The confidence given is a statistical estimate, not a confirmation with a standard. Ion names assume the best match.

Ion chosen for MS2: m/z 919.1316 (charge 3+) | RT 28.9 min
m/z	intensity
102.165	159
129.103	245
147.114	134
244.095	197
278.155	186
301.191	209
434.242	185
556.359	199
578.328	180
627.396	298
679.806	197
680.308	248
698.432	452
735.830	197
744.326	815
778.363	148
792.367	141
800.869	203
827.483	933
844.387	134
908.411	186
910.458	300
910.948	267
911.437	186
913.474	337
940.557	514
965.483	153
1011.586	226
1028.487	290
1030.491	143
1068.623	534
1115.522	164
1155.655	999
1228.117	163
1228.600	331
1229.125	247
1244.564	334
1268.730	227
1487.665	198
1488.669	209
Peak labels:
129.103 y1-H2O
147.114 y1
244.095 int(EN)
301.191 y3
556.359 y5
578.328 y12^2
627.396 y6
679.806 b13^2
680.308 b13^2+i
698.432 y7
744.326 b14^2
792.367 b15-NH3^2
800.869 b15^2
827.483 y8
844.387 b16^2
908.411 b18^2
913.474 precursor-NH3^3
940.557 y9
1011.586 y10
1028.487 b10
1030.491 y20-NH3^2
1068.623 y11
1115.522 b11
1155.655 y12
1228.117 b24^2
1244.564 b12
1268.730 y13
1487.665 b14
1488.669 b14+i
Best match: AGEAPRPDAYSENELSGAIEAAVRPGK
Estimated probability: 0.99
Mods: none
Molecular formula: C117H187N35O42
Backbone bonds with an ion: 15 of 26

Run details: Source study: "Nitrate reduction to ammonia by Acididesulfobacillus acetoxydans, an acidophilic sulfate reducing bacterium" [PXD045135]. The biological material was derived from Acididesulfobacillus acetoxydans. Recorded for this sample: strain: DSM 29876; material: cells; medium: anoxic basal medium with glycerol and yeast extract; time: mid-exponential phase; treatment: nitrate as electron acceptor (20 mM nitrate). Proteins were subjected to digestion with trypsin. Run on Orbitrap Exploris 480, fragmented with HCD.